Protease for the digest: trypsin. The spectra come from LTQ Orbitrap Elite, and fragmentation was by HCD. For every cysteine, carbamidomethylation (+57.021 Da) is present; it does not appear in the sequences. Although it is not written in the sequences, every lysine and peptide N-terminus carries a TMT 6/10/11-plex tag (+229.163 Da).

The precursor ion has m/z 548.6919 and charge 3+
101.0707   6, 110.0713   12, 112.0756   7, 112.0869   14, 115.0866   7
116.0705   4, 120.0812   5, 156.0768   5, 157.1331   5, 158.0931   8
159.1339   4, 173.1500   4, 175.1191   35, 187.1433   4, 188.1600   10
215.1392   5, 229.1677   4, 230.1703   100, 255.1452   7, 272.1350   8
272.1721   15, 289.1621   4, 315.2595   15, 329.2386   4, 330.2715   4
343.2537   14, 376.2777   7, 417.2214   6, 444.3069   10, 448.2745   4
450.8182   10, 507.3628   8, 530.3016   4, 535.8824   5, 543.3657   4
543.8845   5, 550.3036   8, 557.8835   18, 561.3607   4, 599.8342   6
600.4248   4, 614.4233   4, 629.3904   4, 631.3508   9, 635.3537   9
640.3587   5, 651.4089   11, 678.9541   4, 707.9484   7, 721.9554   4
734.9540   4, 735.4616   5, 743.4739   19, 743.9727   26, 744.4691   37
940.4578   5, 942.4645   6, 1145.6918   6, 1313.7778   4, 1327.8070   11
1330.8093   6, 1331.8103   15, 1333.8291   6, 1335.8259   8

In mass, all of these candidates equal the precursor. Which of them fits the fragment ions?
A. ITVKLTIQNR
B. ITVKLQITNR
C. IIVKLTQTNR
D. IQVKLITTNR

Candidate A, ITVKLTIQNR. b and y ions matched: 13 for A, 9 for B, 4 for C and 4 for D.

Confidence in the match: high
Fragment annotation:
whole tag 230.17
y1+ 175.12
b6++ 557.88
a1+ 315.26
b1+ 343.25
imm(R-NH3) 112.09
y9++ 651.41
b4++ 450.82
b2+ 444.31
y5+ 631.35
y2-NH3+ 272.14
y1-NH3+ 158.09
b5++ 507.36
y3+ 417.22
imm(Q) 101.07
y2+ 289.16
y4+ 530.30
b3+ 543.37
b7++ 614.42